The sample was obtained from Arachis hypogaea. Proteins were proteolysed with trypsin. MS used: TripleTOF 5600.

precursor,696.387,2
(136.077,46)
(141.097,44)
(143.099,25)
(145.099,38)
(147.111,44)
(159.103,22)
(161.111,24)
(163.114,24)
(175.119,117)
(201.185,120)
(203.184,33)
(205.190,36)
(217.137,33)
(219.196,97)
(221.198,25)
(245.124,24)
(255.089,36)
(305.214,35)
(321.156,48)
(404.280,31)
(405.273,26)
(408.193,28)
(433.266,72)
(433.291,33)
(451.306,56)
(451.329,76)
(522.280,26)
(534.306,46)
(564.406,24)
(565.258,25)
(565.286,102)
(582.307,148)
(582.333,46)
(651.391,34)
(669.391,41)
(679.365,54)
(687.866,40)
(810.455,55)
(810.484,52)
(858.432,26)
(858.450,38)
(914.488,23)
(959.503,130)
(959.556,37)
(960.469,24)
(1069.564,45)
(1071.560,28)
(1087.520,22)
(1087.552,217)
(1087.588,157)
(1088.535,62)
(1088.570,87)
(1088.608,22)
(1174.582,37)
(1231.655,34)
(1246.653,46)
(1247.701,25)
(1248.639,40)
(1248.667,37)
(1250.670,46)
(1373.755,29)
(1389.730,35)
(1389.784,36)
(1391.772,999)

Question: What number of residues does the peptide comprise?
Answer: The peptide is 8 residues long.

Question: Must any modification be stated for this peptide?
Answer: Yep: an iTRAQ 8-plex tag on the N-terminus.

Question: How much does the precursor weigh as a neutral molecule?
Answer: Taking the proton mass 1.00728 off the m/z and then multiplying by 2 gives 1390.759 Da.

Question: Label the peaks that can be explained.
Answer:
m/z 175.119: y1
m/z 582.307: y4
m/z 858.450: y6
m/z 959.503: y7
m/z 433.266: b1
m/z 810.455: b4
m/z 321.156: y2-NH3
m/z 565.286: y4-NH3
m/z 679.365: b3-H2O
m/z 405.273: a1
m/z 669.391: a3
m/z 687.866: p-NH3++
m/z 408.193: internal PFY
m/z 136.077: Imm-Y
m/z 305.214: intact tag

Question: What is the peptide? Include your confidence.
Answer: [iTRAQ8plex]-QTYIPFYR, probability 95%

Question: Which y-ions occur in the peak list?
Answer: y1, y4, y6 and y7.

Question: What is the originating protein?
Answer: ATP-dependent 6-phosphofructokinase (PFK, A0A445D399), residues 469 to 476.